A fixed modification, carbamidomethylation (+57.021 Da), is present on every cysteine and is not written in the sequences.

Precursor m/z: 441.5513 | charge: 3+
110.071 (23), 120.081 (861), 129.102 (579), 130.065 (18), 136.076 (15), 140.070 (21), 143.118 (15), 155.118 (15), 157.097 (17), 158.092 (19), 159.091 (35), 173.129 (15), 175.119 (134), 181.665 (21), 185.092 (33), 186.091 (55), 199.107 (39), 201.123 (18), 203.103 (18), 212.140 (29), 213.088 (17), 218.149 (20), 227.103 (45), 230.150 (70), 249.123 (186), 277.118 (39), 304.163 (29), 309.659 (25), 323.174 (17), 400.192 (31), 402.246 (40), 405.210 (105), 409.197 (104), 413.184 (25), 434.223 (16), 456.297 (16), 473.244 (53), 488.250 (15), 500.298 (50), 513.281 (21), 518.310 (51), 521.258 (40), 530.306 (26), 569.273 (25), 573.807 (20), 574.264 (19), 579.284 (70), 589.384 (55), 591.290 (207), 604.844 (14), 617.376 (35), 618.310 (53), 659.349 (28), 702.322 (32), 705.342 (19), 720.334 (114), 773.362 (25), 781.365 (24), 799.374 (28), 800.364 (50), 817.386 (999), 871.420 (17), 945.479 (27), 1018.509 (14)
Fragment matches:
175.119  y1 +R
304.163  y2 +E
405.210  y3 +T
591.290  y4 +W
720.334  y5 +E
817.386  y6 +P
409.197  y6^2
945.479  y7 +K
473.244  y7^2
277.118  b2 +FE
158.092  y1-NH3
574.264  y4-NH3
702.322  y5-H2O
799.374  y6-H2O
800.364  y6-NH3
400.192  y6-H2O^2
579.284  y9-H2O^2
488.250  b4-H2O
249.123  a2
199.107  int PE-CO
212.140  int TK-H2O
227.103  int PE
230.150  int TK
413.184  int PEW
120.081  F immonium
159.091  W immonium
Proposed sequence: FETKPEWTER
Chance of being right: 99%
Runners-up: none in contention
Mods: none | Molecular formula: C60H87N15O19 | Precursor error: +1.4 ppm | Species: Mycobacterium tuberculosis
Probable second peptide in the scan: RFLTVSPSSEAK, charge 3, m/z 441.24; its peaks: y2 218.149, y4 434.223, b4 518.310, y5 521.258, b5 617.376, y6 618.310, y7 705.342

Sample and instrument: Species: Mycobacterium tuberculosis H37Rv. Peptides were generated by digestion with trypsin. These spectra were measured on Orbitrap Eclipse.